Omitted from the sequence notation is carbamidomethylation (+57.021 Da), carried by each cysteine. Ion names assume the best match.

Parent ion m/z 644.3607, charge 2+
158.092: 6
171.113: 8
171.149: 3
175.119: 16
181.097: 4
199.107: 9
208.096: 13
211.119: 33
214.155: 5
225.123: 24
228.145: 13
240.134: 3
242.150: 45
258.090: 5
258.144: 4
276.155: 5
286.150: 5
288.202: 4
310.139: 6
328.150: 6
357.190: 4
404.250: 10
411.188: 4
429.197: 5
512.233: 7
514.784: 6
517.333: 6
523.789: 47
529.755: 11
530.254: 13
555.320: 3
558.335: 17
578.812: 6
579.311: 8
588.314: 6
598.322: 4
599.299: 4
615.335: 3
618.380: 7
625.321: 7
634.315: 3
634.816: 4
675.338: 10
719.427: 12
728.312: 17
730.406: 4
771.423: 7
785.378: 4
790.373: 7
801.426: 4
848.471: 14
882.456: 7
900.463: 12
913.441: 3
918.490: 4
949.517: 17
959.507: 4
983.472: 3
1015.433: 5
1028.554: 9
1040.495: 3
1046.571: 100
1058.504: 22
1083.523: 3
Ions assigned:
276.155,y2 +EK
404.250,y3 +K
517.333,y4 +L
618.380,y5 +T
719.427,y6 +T
848.471,y7 +E
949.517,y8 +T
1046.571,y9 +P
523.789,y9^2+
242.150,b2 +LQ
258.144,y2-18
1028.554,y9-18
514.784,y9-18^2+
578.812,y10-18^2+
579.311,y10-17^2+
225.123,b2-17
214.155,a2
171.113,internal-PT-28
181.097,internal-PT-18
199.107,internal-PT
310.139,internal-PTE-18
328.150,internal-PTE
429.197,internal-PTET
Match: LQPTETTLKEK 99%
Mods: none
Formula: C56H98N14O20
Monoisotopic mass: 1286.7082 Da
Matched intensity: 54%
Bond coverage: 8 of 10
Organism: Ruegeria pomeroyi
Order taken from the database: L1-Q2, E10-K11
Further peaks fit a co-eluting peptide: ARPCAGDLAAGAR/2 at m/z 643.32, with y1 175.119, b2 228.145, y6 558.335, b7 728.312, b10 983.472, b11 1040.495, y11 1058.504

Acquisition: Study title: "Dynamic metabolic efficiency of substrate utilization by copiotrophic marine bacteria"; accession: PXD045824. The study covers Alteromonas macleodii and Ruegeria pomeroyi DSS-3. The sample: strain: DSS-3; material: cells; medium: acetate. Proteolysis was carried out with trypsin. The experiment used Orbitrap Fusion as its mass spectrometer.